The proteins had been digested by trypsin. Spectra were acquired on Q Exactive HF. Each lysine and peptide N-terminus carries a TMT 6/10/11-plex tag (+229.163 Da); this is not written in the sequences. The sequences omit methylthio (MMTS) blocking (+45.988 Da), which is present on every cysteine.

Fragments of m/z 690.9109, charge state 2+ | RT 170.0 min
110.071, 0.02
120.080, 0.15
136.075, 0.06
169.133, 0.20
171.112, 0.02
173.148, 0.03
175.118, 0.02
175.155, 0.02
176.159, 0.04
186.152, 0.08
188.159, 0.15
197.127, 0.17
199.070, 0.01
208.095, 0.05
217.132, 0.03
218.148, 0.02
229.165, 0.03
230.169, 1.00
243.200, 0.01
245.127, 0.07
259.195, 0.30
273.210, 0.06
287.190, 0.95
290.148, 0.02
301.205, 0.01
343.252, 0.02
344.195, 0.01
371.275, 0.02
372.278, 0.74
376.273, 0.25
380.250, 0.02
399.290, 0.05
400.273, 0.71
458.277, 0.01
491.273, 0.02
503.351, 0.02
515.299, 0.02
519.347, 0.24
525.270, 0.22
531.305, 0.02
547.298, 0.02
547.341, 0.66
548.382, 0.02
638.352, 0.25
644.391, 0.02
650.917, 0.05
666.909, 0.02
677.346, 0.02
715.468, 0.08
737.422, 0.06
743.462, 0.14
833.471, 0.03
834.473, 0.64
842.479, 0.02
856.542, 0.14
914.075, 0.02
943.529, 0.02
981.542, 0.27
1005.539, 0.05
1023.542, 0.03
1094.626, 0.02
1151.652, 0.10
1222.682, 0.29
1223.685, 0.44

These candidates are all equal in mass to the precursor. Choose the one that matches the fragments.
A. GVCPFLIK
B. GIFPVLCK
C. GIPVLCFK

Best fit: B
Tally of matched b and y ions: 4 for A, 15 for B and 7 for C.

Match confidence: very high
Annotation: 376.27 y1, 525.27 y2, 638.35 y3, 737.42 y4, 834.47 y5, 981.54 y6, 491.27 y6(2+), 1094.63 y7, 287.19 b1, 400.27 b2, 547.34 b3, 644.39 b4, 743.46 b5, 856.54 b6, 1005.54 b7, 259.20 a1, 372.28 a2, 519.35 a3, 715.47 a5, 169.13 internal-PV-28, 197.13 internal-PV, 217.13 internal-FP-28, 245.13 internal-FP, 344.20 internal-FPV, 120.08 F immonium, 230.17 intact tag